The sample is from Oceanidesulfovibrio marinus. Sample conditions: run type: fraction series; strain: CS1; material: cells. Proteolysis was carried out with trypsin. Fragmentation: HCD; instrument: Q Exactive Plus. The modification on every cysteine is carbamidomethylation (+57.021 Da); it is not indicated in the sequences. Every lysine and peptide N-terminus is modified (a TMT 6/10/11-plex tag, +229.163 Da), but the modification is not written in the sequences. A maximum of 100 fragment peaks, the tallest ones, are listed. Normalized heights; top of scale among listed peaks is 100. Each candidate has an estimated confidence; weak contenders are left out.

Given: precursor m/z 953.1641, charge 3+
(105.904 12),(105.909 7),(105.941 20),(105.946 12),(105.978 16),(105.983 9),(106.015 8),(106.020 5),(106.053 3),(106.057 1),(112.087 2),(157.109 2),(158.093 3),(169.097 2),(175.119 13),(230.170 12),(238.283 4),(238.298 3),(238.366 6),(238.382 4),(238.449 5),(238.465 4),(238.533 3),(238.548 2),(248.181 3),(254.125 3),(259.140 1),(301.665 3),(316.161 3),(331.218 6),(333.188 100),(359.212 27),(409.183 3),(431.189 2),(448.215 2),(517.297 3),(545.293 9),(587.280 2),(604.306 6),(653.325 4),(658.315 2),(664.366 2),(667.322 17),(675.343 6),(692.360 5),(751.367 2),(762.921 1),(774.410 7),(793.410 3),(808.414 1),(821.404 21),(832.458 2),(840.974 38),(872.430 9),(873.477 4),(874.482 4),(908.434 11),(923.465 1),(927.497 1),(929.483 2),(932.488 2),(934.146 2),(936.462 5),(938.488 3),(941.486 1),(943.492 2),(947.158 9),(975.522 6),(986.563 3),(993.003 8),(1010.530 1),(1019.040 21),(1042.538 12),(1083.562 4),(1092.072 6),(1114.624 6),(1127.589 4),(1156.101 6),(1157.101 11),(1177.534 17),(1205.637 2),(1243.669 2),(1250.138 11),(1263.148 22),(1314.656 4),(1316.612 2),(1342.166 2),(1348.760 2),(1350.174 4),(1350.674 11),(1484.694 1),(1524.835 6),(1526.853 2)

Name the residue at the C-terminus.
That is arginine (R).

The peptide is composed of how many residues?
It has 24 residues.

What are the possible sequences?
EWFESPGDRPAIEQIVVAGVDGTR
Conf.: high, 99%
Other candidates: none

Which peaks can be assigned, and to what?
y_1 at 175.119, y_3 at 333.188, y_4 at 448.215, y_6 at 604.306, y_7 at 675.343, y_8 at 774.410, y_9 at 873.477, y_10 at 986.563, y_11 at 1114.624, y_12 at 1243.669, y_15 at 1524.835, y_15^2 at 762.921, y_16^2 at 840.974, y_19^2 at 975.522, y_20^2 at 1019.040, y_21^2 at 1083.562, y_22^2 at 1157.101, y_23^2 at 1250.138, b_1 at 359.212, b_2 at 545.293, b_3 at 692.360, b_4 at 821.404, b_5 at 908.434, b_8 at 1177.534, b_9^2 at 667.322, b_11^2 at 751.367, b_13^2 at 872.430, b_14^2 at 936.462, b_15^2 at 993.003, b_16^2 at 1042.538, b_17^2 at 1092.072, b_18^2 at 1127.589, b_19^2 at 1156.101, b_20^2 at 1205.637, b_21^2 at 1263.148, y_1-18 at 157.109, y_1-17 at 158.093, y_2-17 at 259.140, y_3-17 at 316.161, y_4-17 at 431.189, y_6-17 at 587.280, y_7-17 at 658.315, y_16-17^2 at 832.458, y_20-17^2 at 1010.530, b_9-17 at 1316.612, b_11-17 at 1484.694, a_1 at 331.218, a_2 at 517.297, a_3 at 664.366, a_4 at 793.410, p-18^3 at 947.158, internal PA at 169.097, imm. R-17 at 112.087, tag ion at 230.170, y_9 M+1 at 874.482